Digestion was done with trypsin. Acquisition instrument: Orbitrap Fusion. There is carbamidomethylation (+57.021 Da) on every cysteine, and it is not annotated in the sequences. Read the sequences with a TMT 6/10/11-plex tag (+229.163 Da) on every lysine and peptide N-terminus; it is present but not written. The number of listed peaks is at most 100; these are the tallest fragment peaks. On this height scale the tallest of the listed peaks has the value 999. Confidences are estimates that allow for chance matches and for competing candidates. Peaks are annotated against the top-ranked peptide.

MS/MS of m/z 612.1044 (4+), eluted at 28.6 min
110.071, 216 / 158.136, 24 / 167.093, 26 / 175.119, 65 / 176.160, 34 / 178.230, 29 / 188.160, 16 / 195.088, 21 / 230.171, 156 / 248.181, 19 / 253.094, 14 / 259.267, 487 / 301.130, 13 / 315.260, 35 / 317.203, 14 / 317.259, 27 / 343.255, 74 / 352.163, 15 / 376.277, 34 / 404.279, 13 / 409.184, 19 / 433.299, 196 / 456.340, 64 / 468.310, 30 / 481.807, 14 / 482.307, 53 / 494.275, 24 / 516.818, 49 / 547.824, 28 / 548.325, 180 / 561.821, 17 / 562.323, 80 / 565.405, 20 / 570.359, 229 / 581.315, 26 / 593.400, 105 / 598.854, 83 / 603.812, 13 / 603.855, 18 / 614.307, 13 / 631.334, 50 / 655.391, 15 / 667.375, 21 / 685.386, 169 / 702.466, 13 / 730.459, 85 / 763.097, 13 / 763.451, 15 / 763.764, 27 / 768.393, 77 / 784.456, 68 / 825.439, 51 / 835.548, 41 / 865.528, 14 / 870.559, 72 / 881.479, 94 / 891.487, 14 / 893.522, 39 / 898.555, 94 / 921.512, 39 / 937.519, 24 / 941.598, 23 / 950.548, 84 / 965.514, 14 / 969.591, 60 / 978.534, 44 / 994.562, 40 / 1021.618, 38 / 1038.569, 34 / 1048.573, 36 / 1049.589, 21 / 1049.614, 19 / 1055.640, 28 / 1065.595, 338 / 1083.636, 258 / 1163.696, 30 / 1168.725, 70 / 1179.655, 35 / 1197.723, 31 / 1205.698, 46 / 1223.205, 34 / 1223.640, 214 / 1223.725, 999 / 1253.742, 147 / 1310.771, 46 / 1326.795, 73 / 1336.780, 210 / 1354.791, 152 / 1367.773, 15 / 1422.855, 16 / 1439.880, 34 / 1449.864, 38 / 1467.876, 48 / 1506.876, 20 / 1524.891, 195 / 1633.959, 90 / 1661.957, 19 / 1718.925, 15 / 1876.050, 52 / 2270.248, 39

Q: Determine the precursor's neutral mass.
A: In daltons, 2444.388, from (m/z − 1.00728) × 4.

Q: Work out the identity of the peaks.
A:
- y1, 376.277
- y2, 433.299
- y3, 570.359
- y4, 685.386
- y5, 784.456
- y6, 921.512
- y7, 978.534
- b1, 317.203
- b4, 898.555
- b5, 969.591
- b6, 1083.636
- b8, 1253.742
- b9, 1354.791
- b10, 1467.876
- b11, 1524.891
- b12, 1661.957
- b14, 1876.050
- y4-H2O, 667.375
- b9-H2O, 1336.780
- b10-H2O, 1449.864
- b11-H2O, 1506.876
- a4, 870.559
- a5, 941.598
- a6, 1055.640
- a9, 1326.795
- a10, 1439.880
- a12, 1633.959
- precursor++, 1223.205
- internal HVD, 352.163
- internal GHVD, 409.184
- H immonium, 110.071
- whole tag, 230.171

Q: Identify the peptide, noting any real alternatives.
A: SKSHANIGTIGHVDHGK, firm, 99%
Probably mixed in: LLHHYGVR (2+, m/z 612.36): y1 175.119, b2 456.340, y4 494.275, b3 593.400, y5 631.334, b4 730.459, y6 768.393, y7 881.479, b5 893.522, b6 950.548, b7 1049.614